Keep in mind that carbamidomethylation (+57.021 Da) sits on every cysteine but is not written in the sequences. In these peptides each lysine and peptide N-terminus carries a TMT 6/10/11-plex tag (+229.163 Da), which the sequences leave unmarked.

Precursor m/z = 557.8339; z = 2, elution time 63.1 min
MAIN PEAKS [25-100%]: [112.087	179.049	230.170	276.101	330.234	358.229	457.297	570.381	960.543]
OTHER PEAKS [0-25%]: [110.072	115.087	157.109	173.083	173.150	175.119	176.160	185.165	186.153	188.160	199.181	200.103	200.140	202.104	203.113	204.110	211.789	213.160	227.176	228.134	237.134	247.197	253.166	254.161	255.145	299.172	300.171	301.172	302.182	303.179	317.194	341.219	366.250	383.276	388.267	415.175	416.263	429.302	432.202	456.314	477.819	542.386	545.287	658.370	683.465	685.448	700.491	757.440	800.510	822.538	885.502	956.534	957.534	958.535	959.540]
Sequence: QVLIRPC
Chance of being right: 0.99
PTMs: only the fixed ones | Molecular formula: C46[13C]4H88N13[15N]O12S | Matched intensity: 63% | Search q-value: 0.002 | From protein: Small ribosomal subunit protein uS8 (RPS15A, P62244) | Protein's organism: Homo sapiens | Neutral mass: 1113.653 Da | Peptide ends: one end was not made by the enzyme
Ions assigned: 179.05: y1, 276.10: y2, 432.20: y3, 545.29: y4, 658.37: y5, 757.44: y6, 358.23: b1, 457.30: b2, 570.38: b3, 683.47: b4, 415.18: y3-NH3, 822.54: b5-NH3, 330.23: a1, 429.30: a2, 542.39: a3, 185.17: int. VL-CO, 199.18: int. LI-CO, 213.16: int. VL, 227.18: int. LI, 254.16: int. RP, 383.28: int. LIR, 112.09: R-NH3 immonium, 230.17: whole tag

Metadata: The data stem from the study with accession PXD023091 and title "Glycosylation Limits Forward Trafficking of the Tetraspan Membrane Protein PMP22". Material from Homo sapiens was analysed. The sample: strain: HEK293; material: cell lysate; treatment: anti-myc co-immunoprecipitation (PMP22 bait); extract: anti-myc immunoprecipitate; method: TMT 6-plex, MudPIT LC-MS/MS. For digestion, trypsin was used. Precursors were fragmented using HCD.